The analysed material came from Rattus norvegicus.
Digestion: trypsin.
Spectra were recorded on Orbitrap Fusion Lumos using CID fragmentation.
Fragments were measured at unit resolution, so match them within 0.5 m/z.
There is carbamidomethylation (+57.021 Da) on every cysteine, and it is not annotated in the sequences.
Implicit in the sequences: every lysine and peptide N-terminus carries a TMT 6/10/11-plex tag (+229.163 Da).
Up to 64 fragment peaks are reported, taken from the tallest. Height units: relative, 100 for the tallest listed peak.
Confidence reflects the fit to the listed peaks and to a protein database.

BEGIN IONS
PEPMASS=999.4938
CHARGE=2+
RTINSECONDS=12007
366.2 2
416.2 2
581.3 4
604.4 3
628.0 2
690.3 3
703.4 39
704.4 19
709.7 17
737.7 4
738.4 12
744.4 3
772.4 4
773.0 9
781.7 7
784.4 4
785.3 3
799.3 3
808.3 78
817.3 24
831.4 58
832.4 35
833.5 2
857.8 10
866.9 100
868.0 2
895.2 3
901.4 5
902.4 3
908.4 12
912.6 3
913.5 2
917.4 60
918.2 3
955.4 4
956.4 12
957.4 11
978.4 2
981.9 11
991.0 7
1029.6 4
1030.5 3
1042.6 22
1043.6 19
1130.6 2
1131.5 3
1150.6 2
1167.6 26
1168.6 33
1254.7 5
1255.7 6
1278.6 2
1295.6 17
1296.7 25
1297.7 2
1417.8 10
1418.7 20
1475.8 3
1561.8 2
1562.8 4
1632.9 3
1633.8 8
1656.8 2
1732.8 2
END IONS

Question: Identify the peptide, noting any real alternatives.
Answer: ICTVQPNPDYGSAVTF
Match confidence: high, 99%

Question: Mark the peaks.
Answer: 366.2: y_3, 581.3: y_6, 744.4: y_7, 956.4: y_9, 1167.6: y_11, 1295.6: y_12, 604.4: b_3, 703.4: b_4, 831.4: b_5, 1042.6: b_7, 1254.7: b_9, 1417.8: b_10, 1561.8: b_12, 1632.9: b_13, 1150.6: y_11-NH3, 1278.6: y_12-NH3, 704.4: b_4 isotope, 832.4: b_5 isotope